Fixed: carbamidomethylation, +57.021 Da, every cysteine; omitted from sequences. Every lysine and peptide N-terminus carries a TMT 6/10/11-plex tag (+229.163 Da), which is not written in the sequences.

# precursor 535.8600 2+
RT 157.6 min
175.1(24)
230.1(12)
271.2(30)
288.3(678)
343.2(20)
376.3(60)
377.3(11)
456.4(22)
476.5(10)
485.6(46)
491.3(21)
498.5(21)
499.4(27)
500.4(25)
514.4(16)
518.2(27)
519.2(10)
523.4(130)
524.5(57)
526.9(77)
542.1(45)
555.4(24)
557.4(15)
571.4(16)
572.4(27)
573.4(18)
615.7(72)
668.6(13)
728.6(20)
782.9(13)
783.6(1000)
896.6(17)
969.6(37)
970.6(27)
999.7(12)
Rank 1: ILVLDLR
Confidence: 55%
Could also be: IIVLDLR [40%]
The sequence fits with Ile and with Leu.
Fragment ions for the leading candidate: y1 = 175.1, y2-NH3 = 271.2, y2 = 288.3, b1 = 343.2, b2 = 456.4, y4-H2O = 498.5, y4-NH3 = 499.4, prec-H2O 2+ = 526.9, b3 = 555.4, b4 = 668.6, b5 = 783.6

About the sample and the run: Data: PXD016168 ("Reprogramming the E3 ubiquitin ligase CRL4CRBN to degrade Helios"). Source species: Homo sapiens. The sample: run type: fraction series; strain: Jurkat; material: cells; health: T-cell acute lymphoblastic leukemia cell line; time: 4 hours; tmt channels: vehicle (DMSO) x3, ALV1 1 µM, ALV2 1 µM; fraction: 17. Enzyme: trypsin. Instrument: Orbitrap Fusion Lumos; fragmentation: CID. Fragments were measured at unit resolution, so match them within 0.5 m/z.